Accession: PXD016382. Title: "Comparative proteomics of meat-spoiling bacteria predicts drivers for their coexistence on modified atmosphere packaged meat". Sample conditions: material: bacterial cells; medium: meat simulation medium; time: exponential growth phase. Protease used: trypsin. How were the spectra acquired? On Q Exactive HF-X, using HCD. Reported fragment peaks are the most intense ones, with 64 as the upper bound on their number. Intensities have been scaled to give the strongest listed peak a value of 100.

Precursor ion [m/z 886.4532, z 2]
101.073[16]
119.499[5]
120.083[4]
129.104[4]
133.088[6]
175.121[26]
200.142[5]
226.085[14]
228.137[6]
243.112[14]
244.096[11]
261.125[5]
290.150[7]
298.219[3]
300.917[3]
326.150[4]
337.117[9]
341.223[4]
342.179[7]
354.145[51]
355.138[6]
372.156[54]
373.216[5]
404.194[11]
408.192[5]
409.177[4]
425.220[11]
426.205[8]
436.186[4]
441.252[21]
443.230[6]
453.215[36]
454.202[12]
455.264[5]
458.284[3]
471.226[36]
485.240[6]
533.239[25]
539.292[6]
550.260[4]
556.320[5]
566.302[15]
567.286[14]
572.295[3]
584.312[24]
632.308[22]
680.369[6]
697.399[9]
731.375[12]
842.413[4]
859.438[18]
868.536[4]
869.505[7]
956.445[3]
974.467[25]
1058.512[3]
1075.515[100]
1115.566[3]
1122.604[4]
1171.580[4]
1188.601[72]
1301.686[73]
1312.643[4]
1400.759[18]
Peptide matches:
1. ENQVLITDQVVENDR: 99%
Calculated mass: 1770.8748 Da
Precursor error: +9.6 ppm
Bonds covered: 13 of 14
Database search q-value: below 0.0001
From protein: 2,3,4,5-tetrahydropyridine-2,6-dicarboxylate N-acetyltransferase (dapD, A0A2R8A1P9)
Organism: Carnobacterium divergens
Observed mass: 1770.892 Da
Residues whose order the peaks leave open: E1-N2
Fragment assignments:
101.073[16] Q immonium
119.499[5] ?
120.083[4] ?
129.104[4] ?
133.088[6] ?
175.121[26] y1
200.142[5] QV-CO internal
226.085[14] b2-H2O
228.137[6] QV internal
243.112[14] NQ internal
244.096[11] b2
261.125[5] ?
290.150[7] y2
298.219[3] ?
300.917[3] ?
326.150[4] ?
337.117[9] ?
341.223[4] QVL internal
342.179[7] NQV internal
354.145[51] b3-H2O
355.138[6] ?
372.156[54] b3
373.216[5] ?
404.194[11] y3
408.192[5] ?
409.177[4] ?
425.220[11] ?
426.205[8] ?
436.186[4] ?
441.252[21] ?
443.230[6] a4
453.215[36] b4-H2O
454.202[12] b4-NH3
455.264[5] NQVL internal
458.284[3] ?
471.226[36] b4
485.240[6] ?
533.239[25] y4
539.292[6] ?
550.260[4] ?
556.320[5] a5
566.302[15] b5-H2O
567.286[14] b5-NH3
572.295[3] ?
584.312[24] b5
632.308[22] y5
680.369[6] b6-NH3
697.399[9] b6
731.375[12] y6
842.413[4] y7-NH3
859.438[18] y7
868.536[4] ?
869.505[7] ?
956.445[3] ?
974.467[25] y8
1058.512[3] ?
1075.515[100] y9
1115.566[3] ?
1122.604[4] b10-H2O
1171.580[4] y10-NH3
1188.601[72] y10
1301.686[73] y11
1312.643[4] ?
1400.759[18] y12